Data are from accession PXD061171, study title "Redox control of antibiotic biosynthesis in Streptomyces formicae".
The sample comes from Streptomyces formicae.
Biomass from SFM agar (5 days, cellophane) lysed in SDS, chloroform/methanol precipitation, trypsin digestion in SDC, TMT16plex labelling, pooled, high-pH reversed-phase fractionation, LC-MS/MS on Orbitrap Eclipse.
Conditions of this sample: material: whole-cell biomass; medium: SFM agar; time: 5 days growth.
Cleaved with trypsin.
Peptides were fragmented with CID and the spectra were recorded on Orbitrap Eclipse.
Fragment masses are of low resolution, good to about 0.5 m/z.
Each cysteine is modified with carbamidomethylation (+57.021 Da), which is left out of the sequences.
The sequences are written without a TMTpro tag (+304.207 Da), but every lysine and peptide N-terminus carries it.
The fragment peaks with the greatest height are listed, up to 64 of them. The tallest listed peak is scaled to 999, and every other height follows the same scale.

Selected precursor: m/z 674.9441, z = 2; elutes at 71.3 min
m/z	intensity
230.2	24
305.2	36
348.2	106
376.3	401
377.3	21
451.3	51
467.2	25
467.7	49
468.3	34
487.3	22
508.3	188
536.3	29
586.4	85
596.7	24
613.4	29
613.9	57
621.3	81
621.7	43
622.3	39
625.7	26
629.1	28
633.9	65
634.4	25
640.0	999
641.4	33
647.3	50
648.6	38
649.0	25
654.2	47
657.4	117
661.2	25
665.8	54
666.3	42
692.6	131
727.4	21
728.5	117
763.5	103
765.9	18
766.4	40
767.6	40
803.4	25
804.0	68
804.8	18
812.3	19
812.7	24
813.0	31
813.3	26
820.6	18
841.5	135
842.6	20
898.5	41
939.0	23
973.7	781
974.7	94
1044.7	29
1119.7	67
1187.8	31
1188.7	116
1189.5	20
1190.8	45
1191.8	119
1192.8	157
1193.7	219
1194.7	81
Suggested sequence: APLAALGK (confidence 0.99)
Elemental formula: C50[13C]14H111N11[15N]4O15; Monoisotopic mass: 1347.8735 Da; Explained intensity: 45%; Backbone bonds with an ion: 6 of 7; Protein: Malto-oligosyltrehalose trehalohydrolase (KY5_6305c, A0A291QIP3); Position in protein: 330-337; Neutral mass: 1347.874 Da; Residues the ladder does not order: P2-L3
Annotated peaks:
230.2	24	n/a
305.2	36	n/a
348.2	106	a1
376.3	401	b1
377.3	21	b1 13C
451.3	51	y1
467.2	25	n/a
467.7	49	n/a
468.3	34	n/a
487.3	22	y7++
508.3	188	y2
536.3	29	n/a
586.4	85	b3
596.7	24	n/a
613.4	29	n/a
613.9	57	n/a
621.3	81	y3
621.7	43	n/a
622.3	39	n/a
625.7	26	n/a
629.1	28	n/a
633.9	65	n/a
634.4	25	n/a
640.0	999	n/a
641.4	33	n/a
647.3	50	n/a
648.6	38	n/a
649.0	25	n/a
654.2	47	n/a
657.4	117	b4
661.2	25	n/a
665.8	54	n/a
666.3	42	n/a
692.6	131	y4
727.4	21	n/a
728.5	117	b5
763.5	103	y5
765.9	18	n/a
766.4	40	n/a
767.6	40	n/a
803.4	25	n/a
804.0	68	n/a
804.8	18	n/a
812.3	19	n/a
812.7	24	n/a
813.0	31	n/a
813.3	26	n/a
820.6	18	n/a
841.5	135	b6
842.6	20	b6 13C
898.5	41	b7
939.0	23	n/a
973.7	781	y7
974.7	94	y7 13C
1044.7	29	n/a
1119.7	67	n/a
1187.8	31	n/a
1188.7	116	n/a
1189.5	20	n/a
1190.8	45	n/a
1191.8	119	n/a
1192.8	157	n/a
1193.7	219	n/a
1194.7	81	n/a